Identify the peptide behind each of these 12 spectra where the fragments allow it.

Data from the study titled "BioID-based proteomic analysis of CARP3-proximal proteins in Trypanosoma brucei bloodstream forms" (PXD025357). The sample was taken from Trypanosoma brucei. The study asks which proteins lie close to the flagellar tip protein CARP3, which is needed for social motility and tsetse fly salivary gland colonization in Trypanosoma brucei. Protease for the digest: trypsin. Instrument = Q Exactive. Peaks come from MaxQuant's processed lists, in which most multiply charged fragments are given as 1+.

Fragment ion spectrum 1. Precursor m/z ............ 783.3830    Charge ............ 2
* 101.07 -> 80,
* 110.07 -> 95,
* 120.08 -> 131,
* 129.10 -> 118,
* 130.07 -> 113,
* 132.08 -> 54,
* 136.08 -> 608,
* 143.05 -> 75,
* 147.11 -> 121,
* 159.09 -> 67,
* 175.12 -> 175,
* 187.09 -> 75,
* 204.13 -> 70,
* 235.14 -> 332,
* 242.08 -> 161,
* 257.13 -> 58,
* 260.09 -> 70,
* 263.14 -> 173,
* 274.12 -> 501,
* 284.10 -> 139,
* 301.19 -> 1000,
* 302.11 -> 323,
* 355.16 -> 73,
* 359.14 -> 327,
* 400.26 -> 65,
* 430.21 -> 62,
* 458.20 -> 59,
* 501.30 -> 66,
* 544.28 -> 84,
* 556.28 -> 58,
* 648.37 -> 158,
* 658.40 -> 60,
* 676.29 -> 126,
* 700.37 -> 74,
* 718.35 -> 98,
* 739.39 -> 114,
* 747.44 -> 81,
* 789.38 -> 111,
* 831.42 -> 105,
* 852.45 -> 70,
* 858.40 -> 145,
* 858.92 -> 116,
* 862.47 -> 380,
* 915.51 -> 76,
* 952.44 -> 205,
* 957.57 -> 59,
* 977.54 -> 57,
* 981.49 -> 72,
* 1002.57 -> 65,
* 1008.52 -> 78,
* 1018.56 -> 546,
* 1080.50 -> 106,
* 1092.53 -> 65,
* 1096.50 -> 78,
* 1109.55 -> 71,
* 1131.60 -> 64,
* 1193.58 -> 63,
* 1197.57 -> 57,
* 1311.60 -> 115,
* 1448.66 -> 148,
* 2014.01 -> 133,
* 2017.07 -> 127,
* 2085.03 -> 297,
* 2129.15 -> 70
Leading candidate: DGSILQYLGDAEER
Match confidence: 90%
PTMs: none | Calculated monoisotopic mass: 1564.7369 Da | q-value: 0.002 | Precursor neutral mass: 1564.751 Da | Residues the ladder does not order: D1-S3, G9-E13
Identified fragments:
| m/z | ion |
|---|---|
| 101.07 | imm Q |
| 136.08 | imm Y |
| 175.12 | y1 |
| 242.08 | b3-H2O |
| 260.09 | b3 |
| 355.16 | b4-H2O |
| 676.29 | y6 |
| 789.38 | y7 |
| 952.44 | y8 |
| 1080.50 | y9 |
| 1193.58 | y10 |

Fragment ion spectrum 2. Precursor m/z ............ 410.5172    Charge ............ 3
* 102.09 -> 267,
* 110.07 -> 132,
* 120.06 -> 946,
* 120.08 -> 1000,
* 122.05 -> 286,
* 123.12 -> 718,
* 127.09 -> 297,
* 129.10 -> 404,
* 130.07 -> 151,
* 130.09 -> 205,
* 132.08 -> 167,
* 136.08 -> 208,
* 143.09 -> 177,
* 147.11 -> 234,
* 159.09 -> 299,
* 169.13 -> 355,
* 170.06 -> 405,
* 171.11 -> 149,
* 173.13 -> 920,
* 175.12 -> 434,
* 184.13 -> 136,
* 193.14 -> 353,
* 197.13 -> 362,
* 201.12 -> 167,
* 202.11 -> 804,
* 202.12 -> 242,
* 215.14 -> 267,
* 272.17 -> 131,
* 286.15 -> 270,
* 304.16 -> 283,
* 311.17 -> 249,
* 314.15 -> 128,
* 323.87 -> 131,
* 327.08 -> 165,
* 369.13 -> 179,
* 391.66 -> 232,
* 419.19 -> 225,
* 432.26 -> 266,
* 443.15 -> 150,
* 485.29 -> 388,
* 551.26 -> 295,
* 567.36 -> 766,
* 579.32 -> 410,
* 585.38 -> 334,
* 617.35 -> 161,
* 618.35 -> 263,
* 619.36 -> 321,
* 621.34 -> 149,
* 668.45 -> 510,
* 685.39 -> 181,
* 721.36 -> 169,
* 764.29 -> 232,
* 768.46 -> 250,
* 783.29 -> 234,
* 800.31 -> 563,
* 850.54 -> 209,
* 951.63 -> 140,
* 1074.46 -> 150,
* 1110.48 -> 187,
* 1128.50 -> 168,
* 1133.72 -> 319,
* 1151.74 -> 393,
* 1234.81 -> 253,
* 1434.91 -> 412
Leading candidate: TPVDNFIDER and an aluminium ion in place of three protons (+23.958 Da), position not fixed by the fragments
Match confidence: 40%
Precursor neutral mass: 1228.530 Da
Identified fragments:
| m/z | ion |
|---|---|
| 120.08 | imm F |
| 171.11 | a2 |
| 175.12 | y1 |
| 286.15 | y2-H2O |
| 304.16 | y2 |
| 443.15 | y3 |
| 800.31 | y6-NH3 |
| 1110.48 | y9-H2O |
| 1128.50 | y9 |

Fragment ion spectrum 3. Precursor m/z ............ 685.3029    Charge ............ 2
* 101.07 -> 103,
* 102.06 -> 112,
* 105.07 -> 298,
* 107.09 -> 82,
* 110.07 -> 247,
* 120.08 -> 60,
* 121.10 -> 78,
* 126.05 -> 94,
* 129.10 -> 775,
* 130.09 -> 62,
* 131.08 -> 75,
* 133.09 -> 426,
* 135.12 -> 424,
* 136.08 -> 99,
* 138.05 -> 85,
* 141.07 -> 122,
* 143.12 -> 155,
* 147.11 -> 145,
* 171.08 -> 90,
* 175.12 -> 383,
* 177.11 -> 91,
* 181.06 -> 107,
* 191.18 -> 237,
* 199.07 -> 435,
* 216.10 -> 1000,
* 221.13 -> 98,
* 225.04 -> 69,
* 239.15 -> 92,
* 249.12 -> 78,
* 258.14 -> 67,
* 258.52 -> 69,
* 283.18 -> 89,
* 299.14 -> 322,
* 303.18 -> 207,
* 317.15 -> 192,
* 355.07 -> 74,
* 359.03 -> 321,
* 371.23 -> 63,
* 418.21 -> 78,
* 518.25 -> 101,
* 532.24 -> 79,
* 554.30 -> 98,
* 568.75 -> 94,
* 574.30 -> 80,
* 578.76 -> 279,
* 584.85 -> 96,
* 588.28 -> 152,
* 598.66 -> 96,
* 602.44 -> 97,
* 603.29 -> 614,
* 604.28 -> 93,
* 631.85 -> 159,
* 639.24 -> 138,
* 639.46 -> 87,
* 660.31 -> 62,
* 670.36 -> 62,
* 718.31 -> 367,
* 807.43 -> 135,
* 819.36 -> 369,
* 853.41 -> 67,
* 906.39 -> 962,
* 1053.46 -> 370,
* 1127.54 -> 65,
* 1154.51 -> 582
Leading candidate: SQTFSTN[Deamidated]ADNQR
Match confidence: 85%
Runners-up: SQTFSTNADN[Deamidated]QR, 15%
Too few site-determining ions to place the modification firmly.
PTMs: deamidation on N7 | Calculated monoisotopic mass: 1368.5906 Da | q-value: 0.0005 | Precursor neutral mass: 1368.591 Da | Residues the ladder does not order: S1-Q2, D9-N10
Identified fragments (first sequence):
| m/z | ion |
|---|---|
| 101.07 | imm Q |
| 120.08 | imm F |
| 175.12 | y1 |
| 199.07 | b2-NH3 |
| 216.10 | b2 |
| 221.13 | TF-CO internal |
| 249.12 | TF internal |
| 299.14 | b3-H2O |
| 303.18 | y2 |
| 317.15 | b3 |
| 532.24 | y4 |
| 568.75 | y10-H2O++ |
| 603.29 | y5 |
| 718.31 | y6 |
| 819.36 | y7 |
| 906.39 | y8 |
| 1053.46 | y9 |
| 1154.51 | y10 |

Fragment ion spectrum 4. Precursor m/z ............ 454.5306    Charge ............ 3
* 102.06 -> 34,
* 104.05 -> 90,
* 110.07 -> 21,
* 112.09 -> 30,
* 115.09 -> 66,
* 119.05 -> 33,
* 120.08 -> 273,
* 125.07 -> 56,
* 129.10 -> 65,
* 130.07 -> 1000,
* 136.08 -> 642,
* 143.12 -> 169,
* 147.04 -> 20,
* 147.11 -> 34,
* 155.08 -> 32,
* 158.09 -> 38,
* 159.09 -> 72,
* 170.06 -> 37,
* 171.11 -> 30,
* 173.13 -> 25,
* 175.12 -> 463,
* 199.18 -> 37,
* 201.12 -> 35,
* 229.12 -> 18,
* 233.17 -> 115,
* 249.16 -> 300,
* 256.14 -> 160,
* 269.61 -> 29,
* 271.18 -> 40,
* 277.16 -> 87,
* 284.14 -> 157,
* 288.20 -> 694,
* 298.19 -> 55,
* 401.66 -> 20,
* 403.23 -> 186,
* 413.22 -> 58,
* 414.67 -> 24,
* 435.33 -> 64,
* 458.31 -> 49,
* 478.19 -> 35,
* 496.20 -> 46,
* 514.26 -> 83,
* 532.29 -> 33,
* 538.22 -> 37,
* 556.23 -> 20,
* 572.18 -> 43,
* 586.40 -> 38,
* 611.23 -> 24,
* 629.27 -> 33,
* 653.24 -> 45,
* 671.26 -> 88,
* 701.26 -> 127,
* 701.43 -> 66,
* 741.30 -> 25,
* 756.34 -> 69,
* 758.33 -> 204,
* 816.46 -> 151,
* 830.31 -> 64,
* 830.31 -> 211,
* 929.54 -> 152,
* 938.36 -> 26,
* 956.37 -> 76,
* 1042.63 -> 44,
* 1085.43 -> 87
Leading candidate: YLPWMDEDIR and an aluminium ion in place of three protons (+23.958 Da), position not fixed by the fragments
Match confidence: 90%
Precursor neutral mass: 1360.570 Da
Identified fragments:
| m/z | ion |
|---|---|
| 102.06 | imm E |
| 104.05 | imm M |
| 112.09 | imm R-NH3 |
| 136.08 | imm Y |
| 158.09 | y1-NH3 |
| 159.09 | imm W |
| 175.12 | y1 |
| 201.12 | DI-CO internal |
| 229.12 | DI internal |
| 249.16 | a2 |
| 256.14 | PW-CO internal |
| 271.18 | y2-NH3 |
| 277.16 | b2 |
| 284.14 | PW internal |
| 288.20 | y2 |
| 403.23 | y3 |
| 514.26 | y4-H2O |
| 653.24 | y5-H2O |
| 671.26 | y5 |
| 830.31 | b6 |
| 1085.43 | y8 |

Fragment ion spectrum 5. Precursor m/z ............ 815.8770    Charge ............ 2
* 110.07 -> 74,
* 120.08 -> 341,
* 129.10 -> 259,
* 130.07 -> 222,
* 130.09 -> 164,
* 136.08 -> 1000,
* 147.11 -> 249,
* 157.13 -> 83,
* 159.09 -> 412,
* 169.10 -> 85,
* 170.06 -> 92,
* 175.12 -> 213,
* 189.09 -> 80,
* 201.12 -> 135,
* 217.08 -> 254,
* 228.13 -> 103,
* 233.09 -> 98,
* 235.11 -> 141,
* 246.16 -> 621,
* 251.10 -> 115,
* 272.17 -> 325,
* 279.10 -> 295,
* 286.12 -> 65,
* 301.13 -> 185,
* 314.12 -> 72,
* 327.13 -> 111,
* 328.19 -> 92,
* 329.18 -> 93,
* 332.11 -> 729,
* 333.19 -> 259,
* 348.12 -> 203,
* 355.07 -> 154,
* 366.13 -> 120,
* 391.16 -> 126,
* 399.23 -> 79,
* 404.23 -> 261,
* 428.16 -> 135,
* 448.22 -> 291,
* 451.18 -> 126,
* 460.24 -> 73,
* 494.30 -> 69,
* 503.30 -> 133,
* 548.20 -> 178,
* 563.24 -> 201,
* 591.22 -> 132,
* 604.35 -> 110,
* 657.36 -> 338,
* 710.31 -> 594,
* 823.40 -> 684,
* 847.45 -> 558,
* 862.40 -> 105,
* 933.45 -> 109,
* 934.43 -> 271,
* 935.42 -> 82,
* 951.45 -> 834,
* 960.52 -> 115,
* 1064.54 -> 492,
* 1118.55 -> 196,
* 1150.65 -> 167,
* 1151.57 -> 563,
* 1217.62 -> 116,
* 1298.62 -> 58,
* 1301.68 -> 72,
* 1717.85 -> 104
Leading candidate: TDDFSIQLFDSDAR via the M+1 peak
Match confidence: 99%
PTMs: none | Calculated monoisotopic mass: 1628.7318 Da | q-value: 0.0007 | Precursor neutral mass: 1629.739 Da (M+1 peak) | Residues the ladder does not order: T1-D2, S11-D12
Identified fragments:
| m/z | ion |
|---|---|
| 120.08 | imm F |
| 175.12 | y1 |
| 189.09 | a2 |
| 201.12 | SI internal |
| 217.08 | b2 |
| 235.11 | FS internal |
| 246.16 | y2 |
| 329.18 | SIQ internal |
| 332.11 | b3 |
| 448.22 | y4 |
| 548.20 | b5-H2O |
| 563.24 | y5 |
| 710.31 | y6 |
| 823.40 | y7 |
| 933.45 | y8-H2O |
| 934.43 | y8-NH3 |
| 951.45 | y8 |
| 1064.54 | y9 |
| 1151.57 | y10 |

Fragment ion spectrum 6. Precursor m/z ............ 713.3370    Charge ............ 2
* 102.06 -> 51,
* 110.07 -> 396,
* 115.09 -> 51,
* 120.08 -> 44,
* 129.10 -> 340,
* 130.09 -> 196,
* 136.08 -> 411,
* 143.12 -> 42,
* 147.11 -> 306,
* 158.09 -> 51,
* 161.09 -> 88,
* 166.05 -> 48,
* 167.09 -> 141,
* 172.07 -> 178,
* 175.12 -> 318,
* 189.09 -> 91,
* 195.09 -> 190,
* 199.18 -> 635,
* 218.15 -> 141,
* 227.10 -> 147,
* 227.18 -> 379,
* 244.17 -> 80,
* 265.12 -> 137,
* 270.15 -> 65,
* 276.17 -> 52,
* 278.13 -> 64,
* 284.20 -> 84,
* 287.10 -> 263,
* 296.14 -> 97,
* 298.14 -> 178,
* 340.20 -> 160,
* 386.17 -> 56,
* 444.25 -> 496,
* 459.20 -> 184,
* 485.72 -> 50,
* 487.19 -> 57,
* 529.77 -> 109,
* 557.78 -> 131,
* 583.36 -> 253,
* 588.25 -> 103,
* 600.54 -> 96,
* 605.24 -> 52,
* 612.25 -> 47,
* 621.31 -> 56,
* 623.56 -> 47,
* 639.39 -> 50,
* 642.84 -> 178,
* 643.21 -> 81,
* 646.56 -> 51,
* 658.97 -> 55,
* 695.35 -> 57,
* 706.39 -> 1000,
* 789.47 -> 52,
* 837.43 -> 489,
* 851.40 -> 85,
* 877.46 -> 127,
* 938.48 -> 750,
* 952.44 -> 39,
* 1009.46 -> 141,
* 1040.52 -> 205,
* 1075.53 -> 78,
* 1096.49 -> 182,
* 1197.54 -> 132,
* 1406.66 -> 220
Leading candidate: YEGHTMPVYTAR via the M+1 peak
Match confidence: 85%
PTMs: none | Calculated monoisotopic mass: 1423.6554 Da | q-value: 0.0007 | Precursor neutral mass: 1424.659 Da (M+1 peak) | Residues the ladder does not order: Y1-G3, P7-A11
Identified fragments:
| m/z | ion |
|---|---|
| 102.06 | imm E |
| 110.07 | imm H |
| 136.08 | imm Y |
| 158.09 | y1-NH3 |
| 175.12 | y1 |
| 265.12 | a2 |
| 278.13 | GHT-H2O internal |
| 296.14 | GHT internal |
| 459.20 | a4 |
| 487.19 | b4 |
| 529.77 | y9-NH3++ |
| 557.78 | y10-H2O++ |
| 588.25 | b5 |
| 706.39 | y6 |
| 837.43 | y7 |
| 938.48 | y8 |
| 1075.53 | y9 |

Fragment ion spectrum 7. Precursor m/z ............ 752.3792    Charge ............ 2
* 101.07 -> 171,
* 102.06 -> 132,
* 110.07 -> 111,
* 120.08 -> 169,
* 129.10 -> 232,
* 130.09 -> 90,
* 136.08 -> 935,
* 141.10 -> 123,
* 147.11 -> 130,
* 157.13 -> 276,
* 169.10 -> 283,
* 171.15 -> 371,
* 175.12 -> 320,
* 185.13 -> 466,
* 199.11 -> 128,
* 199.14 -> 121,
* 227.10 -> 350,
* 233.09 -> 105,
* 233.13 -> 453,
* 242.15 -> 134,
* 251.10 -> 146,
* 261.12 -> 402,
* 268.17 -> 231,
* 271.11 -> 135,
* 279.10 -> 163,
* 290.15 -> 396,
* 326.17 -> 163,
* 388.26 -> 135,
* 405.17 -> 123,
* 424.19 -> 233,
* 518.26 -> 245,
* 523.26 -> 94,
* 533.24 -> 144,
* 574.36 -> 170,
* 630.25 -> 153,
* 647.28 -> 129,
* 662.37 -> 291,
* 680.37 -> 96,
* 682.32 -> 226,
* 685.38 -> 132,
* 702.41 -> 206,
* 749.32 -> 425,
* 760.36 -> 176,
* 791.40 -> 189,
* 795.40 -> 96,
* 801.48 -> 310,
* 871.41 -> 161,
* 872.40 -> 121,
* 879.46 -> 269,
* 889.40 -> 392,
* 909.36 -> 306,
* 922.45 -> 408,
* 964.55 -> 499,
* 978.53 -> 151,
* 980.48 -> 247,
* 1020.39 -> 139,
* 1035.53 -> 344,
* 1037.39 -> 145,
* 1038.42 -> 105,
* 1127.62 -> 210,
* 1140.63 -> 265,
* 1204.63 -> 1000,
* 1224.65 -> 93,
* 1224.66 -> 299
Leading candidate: YDPYYVQSVLQK via the M+1 peak
Match confidence: 99%
PTMs: none | Calculated monoisotopic mass: 1501.7453 Da | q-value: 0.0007 | Precursor neutral mass: 1502.744 Da (M+1 peak) | Residues the ladder does not order: Y1-D2, S8-V9, L10-Q11
Identified fragments:
| m/z | ion |
|---|---|
| 101.07 | imm Q |
| 129.10 | y1-H2O |
| 130.09 | y1-NH3 |
| 136.08 | imm Y |
| 147.11 | y1 |
| 251.10 | a2 |
| 279.10 | b2 |
| 388.26 | y3 |
| 424.19 | PYY internal |
| 523.26 | PYYV internal |
| 574.36 | y5 |
| 685.38 | y6-NH3 |
| 702.41 | y6 |
| 801.48 | y7 |
| 964.55 | y8 |
| 1127.62 | y9 |
| 1224.66 | y10 |

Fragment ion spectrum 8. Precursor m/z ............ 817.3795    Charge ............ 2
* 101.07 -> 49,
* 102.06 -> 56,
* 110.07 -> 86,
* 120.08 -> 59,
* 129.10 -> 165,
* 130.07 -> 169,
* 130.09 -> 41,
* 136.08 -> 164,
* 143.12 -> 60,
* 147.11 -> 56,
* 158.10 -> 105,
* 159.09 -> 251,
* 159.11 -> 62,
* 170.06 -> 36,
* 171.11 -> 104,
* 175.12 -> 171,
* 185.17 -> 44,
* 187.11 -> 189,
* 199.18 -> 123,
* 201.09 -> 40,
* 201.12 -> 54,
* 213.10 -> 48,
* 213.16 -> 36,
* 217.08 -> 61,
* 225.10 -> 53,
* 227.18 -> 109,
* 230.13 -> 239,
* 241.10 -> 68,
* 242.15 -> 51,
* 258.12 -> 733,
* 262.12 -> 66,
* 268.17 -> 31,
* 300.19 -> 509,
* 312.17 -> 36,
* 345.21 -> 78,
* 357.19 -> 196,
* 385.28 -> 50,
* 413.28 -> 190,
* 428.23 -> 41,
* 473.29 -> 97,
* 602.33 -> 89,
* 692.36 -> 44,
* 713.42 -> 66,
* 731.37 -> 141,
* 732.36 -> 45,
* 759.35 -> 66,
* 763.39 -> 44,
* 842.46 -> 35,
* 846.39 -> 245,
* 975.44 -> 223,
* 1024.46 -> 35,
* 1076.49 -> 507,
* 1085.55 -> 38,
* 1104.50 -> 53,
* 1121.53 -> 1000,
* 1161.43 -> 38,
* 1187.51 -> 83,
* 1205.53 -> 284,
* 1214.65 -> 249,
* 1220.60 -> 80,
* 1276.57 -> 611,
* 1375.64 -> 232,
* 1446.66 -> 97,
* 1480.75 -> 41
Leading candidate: WAVAETEDEEANLR via the M+1 peak
Match confidence: 99%
PTMs: none | Calculated monoisotopic mass: 1631.7427 Da | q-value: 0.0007 | Precursor neutral mass: 1632.744 Da (M+1 peak) | Residues the ladder does not order: A11-L13
Identified fragments:
| m/z | ion |
|---|---|
| 102.06 | imm E |
| 143.12 | AV-CO internal |
| 159.09 | imm W |
| 171.11 | AV internal |
| 175.12 | y1 |
| 201.09 | AE internal |
| 230.13 | a2 |
| 242.15 | AVA internal |
| 258.12 | b2 |
| 357.19 | b3 |
| 428.23 | b4 |
| 473.29 | y4 |
| 602.33 | y5 |
| 731.37 | y6 |
| 846.39 | y7 |
| 975.44 | y8 |
| 1076.49 | y9 |
| 1187.51 | y10-H2O |
| 1205.53 | y10 |
| 1276.57 | y11 |
| 1375.64 | y12 |
| 1446.66 | y13 |

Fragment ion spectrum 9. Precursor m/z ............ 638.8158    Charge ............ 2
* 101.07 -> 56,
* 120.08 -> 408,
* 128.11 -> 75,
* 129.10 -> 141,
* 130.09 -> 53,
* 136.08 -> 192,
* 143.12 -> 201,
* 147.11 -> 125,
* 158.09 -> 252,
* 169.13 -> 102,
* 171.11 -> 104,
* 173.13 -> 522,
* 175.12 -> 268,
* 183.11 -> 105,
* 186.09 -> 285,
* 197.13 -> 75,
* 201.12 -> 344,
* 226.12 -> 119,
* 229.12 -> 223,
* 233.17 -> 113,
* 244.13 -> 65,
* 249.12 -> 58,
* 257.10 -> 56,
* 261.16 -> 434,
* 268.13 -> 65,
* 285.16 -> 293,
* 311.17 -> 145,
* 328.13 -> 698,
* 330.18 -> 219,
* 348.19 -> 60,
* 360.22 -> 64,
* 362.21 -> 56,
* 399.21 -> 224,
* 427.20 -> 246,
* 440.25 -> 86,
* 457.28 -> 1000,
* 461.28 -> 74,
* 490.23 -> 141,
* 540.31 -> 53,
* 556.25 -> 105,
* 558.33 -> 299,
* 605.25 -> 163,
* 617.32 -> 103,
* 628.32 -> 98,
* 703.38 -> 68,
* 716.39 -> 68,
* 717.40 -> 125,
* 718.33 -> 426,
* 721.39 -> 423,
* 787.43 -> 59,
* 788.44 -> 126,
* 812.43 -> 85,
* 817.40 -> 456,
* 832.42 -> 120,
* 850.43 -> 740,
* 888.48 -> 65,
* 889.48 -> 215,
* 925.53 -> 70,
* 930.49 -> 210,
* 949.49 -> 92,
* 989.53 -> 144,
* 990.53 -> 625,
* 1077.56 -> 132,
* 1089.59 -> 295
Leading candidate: C[Pyro-carbamidomethyl]LAVEYTPVNK
Match confidence: 75%
Precursor neutral mass: 1275.617 Da
Identified fragments:
| m/z | ion |
|---|---|
| 129.10 | y1-H2O |
| 130.09 | y1-NH3 |
| 136.08 | imm Y |
| 147.11 | y1 |
| 244.13 | y2-NH3 |
| 257.10 | b2 |
| 261.16 | y2 |
| 311.17 | PVN internal |
| 328.13 | b3 |
| 360.22 | y3 |
| 399.21 | a4 |
| 427.20 | b4 |
| 440.25 | y4-NH3 |
| 457.28 | y4 |
| 540.31 | y5-H2O |
| 556.25 | b5 |
| 558.33 | y5 |
| 703.38 | y6-H2O |
| 721.39 | y6 |
| 832.42 | y7-H2O |
| 850.43 | y7 |

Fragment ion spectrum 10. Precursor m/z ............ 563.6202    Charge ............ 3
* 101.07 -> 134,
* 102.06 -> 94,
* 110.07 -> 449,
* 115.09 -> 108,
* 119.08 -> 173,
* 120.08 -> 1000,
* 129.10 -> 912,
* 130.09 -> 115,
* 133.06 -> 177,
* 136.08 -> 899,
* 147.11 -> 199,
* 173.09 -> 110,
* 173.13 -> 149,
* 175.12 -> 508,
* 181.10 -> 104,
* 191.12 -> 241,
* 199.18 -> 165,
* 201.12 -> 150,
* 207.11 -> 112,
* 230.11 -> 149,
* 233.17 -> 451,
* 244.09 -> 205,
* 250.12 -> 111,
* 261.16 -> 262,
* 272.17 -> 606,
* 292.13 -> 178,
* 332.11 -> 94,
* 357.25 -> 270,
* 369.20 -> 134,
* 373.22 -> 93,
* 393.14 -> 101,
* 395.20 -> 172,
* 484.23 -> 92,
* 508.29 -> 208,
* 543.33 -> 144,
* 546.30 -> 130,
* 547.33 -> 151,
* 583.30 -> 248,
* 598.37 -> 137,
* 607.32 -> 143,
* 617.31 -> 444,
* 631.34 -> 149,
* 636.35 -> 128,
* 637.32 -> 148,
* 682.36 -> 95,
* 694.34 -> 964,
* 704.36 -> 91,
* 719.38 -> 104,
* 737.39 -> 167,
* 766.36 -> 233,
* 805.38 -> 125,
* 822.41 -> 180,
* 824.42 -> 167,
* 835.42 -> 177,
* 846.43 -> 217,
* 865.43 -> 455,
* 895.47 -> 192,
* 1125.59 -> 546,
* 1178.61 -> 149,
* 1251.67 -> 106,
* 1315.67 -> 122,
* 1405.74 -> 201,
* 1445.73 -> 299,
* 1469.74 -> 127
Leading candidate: unassigned
Precursor neutral mass: 1687.839 Da

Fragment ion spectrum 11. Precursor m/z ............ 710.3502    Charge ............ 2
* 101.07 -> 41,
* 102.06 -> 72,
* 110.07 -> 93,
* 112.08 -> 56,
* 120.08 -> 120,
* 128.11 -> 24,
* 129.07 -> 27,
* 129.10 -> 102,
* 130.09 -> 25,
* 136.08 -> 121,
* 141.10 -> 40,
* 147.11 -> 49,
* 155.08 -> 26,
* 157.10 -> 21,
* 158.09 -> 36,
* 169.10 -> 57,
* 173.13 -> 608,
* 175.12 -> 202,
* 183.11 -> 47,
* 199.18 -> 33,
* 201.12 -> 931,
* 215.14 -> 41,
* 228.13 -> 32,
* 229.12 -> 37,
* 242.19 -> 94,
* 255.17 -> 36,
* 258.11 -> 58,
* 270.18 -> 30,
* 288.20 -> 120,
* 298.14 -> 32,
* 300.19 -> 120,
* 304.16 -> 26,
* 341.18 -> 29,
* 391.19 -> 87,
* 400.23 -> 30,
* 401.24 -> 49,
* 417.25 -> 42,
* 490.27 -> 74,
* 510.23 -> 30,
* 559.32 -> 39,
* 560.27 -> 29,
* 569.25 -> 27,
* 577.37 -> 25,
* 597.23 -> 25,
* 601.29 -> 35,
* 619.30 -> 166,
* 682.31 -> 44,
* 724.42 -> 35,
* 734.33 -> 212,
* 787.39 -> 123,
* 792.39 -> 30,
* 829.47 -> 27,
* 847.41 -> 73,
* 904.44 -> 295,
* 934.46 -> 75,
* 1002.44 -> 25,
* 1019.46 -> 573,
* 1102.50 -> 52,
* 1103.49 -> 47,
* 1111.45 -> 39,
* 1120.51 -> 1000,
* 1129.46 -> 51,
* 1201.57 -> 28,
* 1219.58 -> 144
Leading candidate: SLVTN[Deamidated]GLDEVSER
Match confidence: 99%
PTMs: deamidation on N5 | Calculated monoisotopic mass: 1418.6889 Da | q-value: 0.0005 | Precursor neutral mass: 1418.686 Da | Residues the ladder does not order: S1-L2
Identified fragments:
| m/z | ion |
|---|---|
| 102.06 | imm E |
| 158.09 | y1-NH3 |
| 173.13 | a2 |
| 175.12 | y1 |
| 183.11 | b2-H2O |
| 201.12 | b2 |
| 229.12 | LD internal |
| 300.19 | b3 |
| 304.16 | y2 |
| 391.19 | y3 |
| 401.24 | b4 |
| 490.27 | y4 |
| 510.23 | y9++ |
| 619.30 | y5 |
| 734.33 | y6 |
| 847.41 | y7 |
| 904.44 | y8 |
| 1002.44 | y9-NH3 |
| 1019.46 | y9 |
| 1102.50 | y10-H2O |
| 1103.49 | y10-NH3 |
| 1120.51 | y10 |
| 1201.57 | y11-H2O |
| 1219.58 | y11 |

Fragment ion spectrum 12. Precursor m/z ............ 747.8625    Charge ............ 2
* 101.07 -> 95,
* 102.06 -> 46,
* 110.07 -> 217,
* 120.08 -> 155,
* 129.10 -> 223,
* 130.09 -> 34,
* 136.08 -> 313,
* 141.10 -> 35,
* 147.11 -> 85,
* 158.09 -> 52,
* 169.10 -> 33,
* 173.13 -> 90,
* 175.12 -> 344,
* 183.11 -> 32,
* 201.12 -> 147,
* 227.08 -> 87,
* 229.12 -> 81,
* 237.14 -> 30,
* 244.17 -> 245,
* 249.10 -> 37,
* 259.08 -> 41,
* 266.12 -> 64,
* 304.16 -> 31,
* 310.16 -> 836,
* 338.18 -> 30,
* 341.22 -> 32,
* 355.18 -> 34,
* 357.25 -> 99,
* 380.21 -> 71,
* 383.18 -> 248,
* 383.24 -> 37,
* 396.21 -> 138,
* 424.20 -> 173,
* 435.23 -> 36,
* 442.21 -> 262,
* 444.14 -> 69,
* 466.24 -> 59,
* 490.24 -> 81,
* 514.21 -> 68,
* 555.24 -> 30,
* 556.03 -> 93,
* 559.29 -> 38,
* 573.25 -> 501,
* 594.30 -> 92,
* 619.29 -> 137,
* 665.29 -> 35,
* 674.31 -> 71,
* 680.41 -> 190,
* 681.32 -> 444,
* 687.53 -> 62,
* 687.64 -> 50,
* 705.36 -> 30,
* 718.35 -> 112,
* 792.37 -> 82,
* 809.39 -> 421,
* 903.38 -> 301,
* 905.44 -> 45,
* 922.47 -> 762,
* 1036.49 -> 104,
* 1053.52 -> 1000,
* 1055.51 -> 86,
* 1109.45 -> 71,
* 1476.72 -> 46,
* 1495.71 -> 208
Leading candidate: SK[Biotin]MLQSQQYR
Match confidence: 90%
PTMs: biotinylation on K2 | Calculated monoisotopic mass: 1493.7119 Da | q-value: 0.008 | Precursor neutral mass: 1493.710 Da | Residues the ladder does not order: S1-K2
Identified fragments:
| m/z | ion |
|---|---|
| 101.07 | imm Q |
| 136.08 | imm Y |
| 158.09 | y1-NH3 |
| 175.12 | y1 |
| 338.18 | y2 |
| 424.20 | b2-H2O |
| 442.21 | b2 |
| 466.24 | y3 |
| 555.24 | b3-H2O |
| 573.25 | b3 |
| 594.30 | y4 |
| 681.32 | y5 |
| 792.37 | y6-NH3 |
| 809.39 | y6 |
| 905.44 | y7-NH3 |
| 922.47 | y7 |
| 1036.49 | y8-NH3 |
| 1053.52 | y8 |